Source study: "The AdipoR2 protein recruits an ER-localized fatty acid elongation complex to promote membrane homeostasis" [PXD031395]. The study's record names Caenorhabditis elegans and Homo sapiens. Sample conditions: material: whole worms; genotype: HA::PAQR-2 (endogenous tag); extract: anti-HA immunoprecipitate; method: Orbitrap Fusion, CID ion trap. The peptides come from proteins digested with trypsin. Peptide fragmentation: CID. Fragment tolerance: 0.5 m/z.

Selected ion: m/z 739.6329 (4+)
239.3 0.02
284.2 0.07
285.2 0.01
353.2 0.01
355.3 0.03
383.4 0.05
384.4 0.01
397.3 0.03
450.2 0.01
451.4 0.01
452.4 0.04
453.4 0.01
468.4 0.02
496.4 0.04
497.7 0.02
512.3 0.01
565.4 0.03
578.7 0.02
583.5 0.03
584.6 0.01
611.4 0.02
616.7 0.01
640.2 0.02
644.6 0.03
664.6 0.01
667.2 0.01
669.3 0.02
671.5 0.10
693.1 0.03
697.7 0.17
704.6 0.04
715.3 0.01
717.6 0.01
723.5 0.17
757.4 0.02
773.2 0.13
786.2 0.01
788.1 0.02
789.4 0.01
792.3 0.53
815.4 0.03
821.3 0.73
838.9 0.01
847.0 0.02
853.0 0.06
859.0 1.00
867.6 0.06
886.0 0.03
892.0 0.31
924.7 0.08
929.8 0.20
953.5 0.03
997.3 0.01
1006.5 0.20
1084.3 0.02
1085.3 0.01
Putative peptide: VALVLSGC[+45.9877]GVYDGTEIHEASAILVHLSR
Confidence in the match: very strong
Modified residues: methylthio (MMTS) blocking on C8; Error: +1.0 ppm; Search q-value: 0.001; From protein: Glutamine amidotransferase-like class 1 domain-containing protein 3, mitochondrial (GATD3, P0DPI2); Residues: 45-72; Residues the ladder does not order: V1-L3, G7-V10, D12-R28
Peak identities: [(924.7, "y_17²⁺"), (671.5, "y_18³⁺"), (284.2, "b_3"), (383.4, "b_4"), (496.4, "b_5"), (583.5, "b_6"), (565.4, "b_6-H2O"), (355.3, "a_4"), (723.5, "y_13²⁺ or y_20³⁺"), (384.4, "b_4 isotope"), (584.6, "b_6 isotope")]